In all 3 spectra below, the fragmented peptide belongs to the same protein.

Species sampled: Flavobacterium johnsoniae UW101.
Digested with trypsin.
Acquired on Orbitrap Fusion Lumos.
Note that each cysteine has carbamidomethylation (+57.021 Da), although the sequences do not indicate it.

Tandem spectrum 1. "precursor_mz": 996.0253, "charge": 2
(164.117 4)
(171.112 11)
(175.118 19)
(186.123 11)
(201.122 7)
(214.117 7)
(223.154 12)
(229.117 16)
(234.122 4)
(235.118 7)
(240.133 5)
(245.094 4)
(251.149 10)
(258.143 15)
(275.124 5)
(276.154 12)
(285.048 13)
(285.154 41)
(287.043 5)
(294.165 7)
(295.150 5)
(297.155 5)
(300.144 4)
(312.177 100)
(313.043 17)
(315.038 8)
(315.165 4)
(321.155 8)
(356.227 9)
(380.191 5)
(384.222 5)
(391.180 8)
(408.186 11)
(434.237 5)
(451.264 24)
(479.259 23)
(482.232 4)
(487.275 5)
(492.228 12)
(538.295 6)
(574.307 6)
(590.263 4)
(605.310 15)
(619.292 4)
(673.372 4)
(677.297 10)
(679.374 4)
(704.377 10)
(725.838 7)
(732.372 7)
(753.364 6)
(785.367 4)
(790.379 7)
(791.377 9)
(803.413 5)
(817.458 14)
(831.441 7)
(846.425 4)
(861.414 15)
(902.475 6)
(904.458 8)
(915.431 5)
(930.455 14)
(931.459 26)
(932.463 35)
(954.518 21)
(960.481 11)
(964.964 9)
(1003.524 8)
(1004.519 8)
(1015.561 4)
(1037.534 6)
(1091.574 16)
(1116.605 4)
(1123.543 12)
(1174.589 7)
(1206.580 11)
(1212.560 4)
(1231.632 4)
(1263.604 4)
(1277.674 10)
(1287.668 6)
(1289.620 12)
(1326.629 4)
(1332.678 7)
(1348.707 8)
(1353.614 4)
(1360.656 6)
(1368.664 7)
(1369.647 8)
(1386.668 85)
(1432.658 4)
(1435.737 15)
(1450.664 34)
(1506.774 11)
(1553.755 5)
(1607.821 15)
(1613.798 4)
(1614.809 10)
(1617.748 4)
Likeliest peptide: GLNVTASASVHHLVLTDEK
How sure: near certain
Marked peaks: 171.112 [b2]; 258.143 [y2-H2O]; 276.154 [y2]; 285.154 [b3]; 297.155 [internal NVT-H2O]; 315.165 [internal NVT]; 356.227 [a4]; 384.222 [b4]; 391.180 [y3]; 487.275 [internal VHHL]; 492.228 [y4]; 538.295 [b6-H2O]; 605.310 [y5]; 704.377 [y6]; 817.458 [y7]; 954.518 [y8]; 1037.534 [b11]; 1091.574 [y9]; 1174.589 [b12]; 1277.674 [y11]; 1287.668 [b13]; 1348.707 [y12]; 1435.737 [y13]; 1506.774 [y14]; 1607.821 [y15]
Further peaks fit a co-eluting peptide: VEIHPM(+15.99)M(+15.99)YVALSYDHR/2 at m/z 996.96, with 175.118 [y1]; 229.117 [b2]; 312.177 [y2]; 479.259 [b4]; 590.263 [y4]; 677.297 [y5]; 790.379 [y6]; 861.414 [y7]; 960.481 [y8]; 1123.543 [y9]

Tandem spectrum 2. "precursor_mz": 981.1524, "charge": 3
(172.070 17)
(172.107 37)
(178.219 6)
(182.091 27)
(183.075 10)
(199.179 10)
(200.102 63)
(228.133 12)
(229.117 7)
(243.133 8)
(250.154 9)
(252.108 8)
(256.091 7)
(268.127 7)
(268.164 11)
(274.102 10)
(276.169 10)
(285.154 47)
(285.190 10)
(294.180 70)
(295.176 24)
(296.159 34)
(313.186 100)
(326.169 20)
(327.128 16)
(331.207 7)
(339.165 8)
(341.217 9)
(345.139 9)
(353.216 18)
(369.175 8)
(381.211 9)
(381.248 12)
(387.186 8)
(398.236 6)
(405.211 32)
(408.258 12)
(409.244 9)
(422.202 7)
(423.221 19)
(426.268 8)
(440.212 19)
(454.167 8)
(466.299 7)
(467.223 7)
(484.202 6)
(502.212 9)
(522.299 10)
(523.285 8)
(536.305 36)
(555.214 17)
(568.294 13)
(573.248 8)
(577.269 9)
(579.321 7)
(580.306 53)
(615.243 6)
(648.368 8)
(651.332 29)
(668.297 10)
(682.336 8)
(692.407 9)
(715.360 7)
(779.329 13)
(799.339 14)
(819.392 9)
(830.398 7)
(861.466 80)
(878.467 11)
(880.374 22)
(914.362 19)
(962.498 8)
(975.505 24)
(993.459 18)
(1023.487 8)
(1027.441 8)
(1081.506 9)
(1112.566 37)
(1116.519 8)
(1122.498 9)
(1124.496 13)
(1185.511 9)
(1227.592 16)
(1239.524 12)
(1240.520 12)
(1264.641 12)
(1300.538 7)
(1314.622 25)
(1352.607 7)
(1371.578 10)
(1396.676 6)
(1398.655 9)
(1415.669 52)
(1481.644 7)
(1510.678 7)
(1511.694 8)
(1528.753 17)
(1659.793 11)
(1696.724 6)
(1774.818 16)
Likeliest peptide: QALLNGIADGTIDMITSDHNPIDIEFK
How sure: near certain
Marked peaks: 172.070 [internal NG]; 172.107 [a2]; 182.091 [b2-H2O]; 183.075 [b2-NH3]; 200.102 [b2]; 228.133 [internal LN]; 229.117 [internal ID]; 243.133 [internal IE]; 252.108 [internal HN]; 256.091 [internal DGT-H2O]; 274.102 [internal DGT]; 276.169 [y2-H2O]; 285.154 [internal LNG]; 285.190 [a3]; 294.180 [y2]; 295.176 [b3-H2O]; 296.159 [b3-NH3]; 313.186 [b3]; 326.169 [y5++]; 341.217 [internal LLN]; 345.139 [internal ADGT]; 387.186 [internal DGTI]; 398.236 [internal LLNG]; 405.211 [y3-H2O]; 408.258 [b4-H2O]; 409.244 [b4-NH3]; 423.221 [y3]; 426.268 [b4]; 440.212 [internal NPID]; 454.167 [internal SDHN]; 522.299 [b5-H2O]; 523.285 [b5-NH3]; 536.305 [y4]; 568.294 [internal PIDIE]; 579.321 [b6-H2O]; 580.306 [b6-NH3]; 651.332 [y5]; 692.407 [b7-H2O]; 715.360 [internal PIDIEF]; 830.398 [y14++]; 861.466 [y7]; 878.467 [b9-H2O]; 975.505 [y8]; 1023.487 [y18++]; 1112.566 [y9]; 1116.519 [y20++]; 1227.592 [y10]; 1264.641 [b13-H2O]; 1314.622 [y11]; 1396.676 [b14-NH3]; 1398.655 [y12-NH3]; 1415.669 [y12]; 1528.753 [y13]; 1659.793 [y14]; 1774.818 [y15]

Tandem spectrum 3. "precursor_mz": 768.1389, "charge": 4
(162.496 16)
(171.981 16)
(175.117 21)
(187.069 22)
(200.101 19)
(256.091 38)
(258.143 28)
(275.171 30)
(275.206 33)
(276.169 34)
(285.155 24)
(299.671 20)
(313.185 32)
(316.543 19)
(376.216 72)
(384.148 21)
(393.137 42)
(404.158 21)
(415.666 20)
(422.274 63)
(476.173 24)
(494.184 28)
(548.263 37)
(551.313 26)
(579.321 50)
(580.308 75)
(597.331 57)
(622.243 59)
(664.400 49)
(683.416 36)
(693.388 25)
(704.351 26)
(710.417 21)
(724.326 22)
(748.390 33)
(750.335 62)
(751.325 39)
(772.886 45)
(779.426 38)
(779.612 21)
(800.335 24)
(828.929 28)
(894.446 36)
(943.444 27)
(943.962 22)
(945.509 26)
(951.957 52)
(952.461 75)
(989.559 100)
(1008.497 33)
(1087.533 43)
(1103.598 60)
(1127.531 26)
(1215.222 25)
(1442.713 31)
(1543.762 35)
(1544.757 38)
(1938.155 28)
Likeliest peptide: QALLNGIADGTIDMITSDHNPIDIEFKK
How sure: near certain
Marked peaks: 187.069 [internal AD]; 200.101 [b2]; 275.206 [y2]; 276.169 [internal FK]; 285.155 [internal LNG]; 313.185 [b3]; 422.274 [y3]; 551.313 [y4]; 579.321 [b6-H2O]; 580.308 [b6-NH3]; 597.331 [b6]; 664.400 [y5]; 693.388 [b7-NH3]; 710.417 [b7]; 779.426 [y6]; 828.929 [y14++]; 894.446 [y15++]; 943.444 [y16-NH3++]; 951.957 [y16++]; 952.461 [y16++ iso1]; 989.559 [y8]; 1008.497 [y17++]; 1087.533 [y19++]; 1103.598 [y9]; 1442.713 [y12]; 1543.762 [y13]; 1544.757 [y13 iso1]

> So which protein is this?
Amidohydrolase (Fjoh_2449, A5FH47).

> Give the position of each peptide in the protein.
GLNVTASASVHHLVLTDEK (249-267), QALLNGIADGTIDMITSDHNPIDIEFK (288-314), QALLNGIADGTIDMITSDHNPIDIEFKK (288-315).

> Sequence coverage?
Coverage 11% (47/416 residues).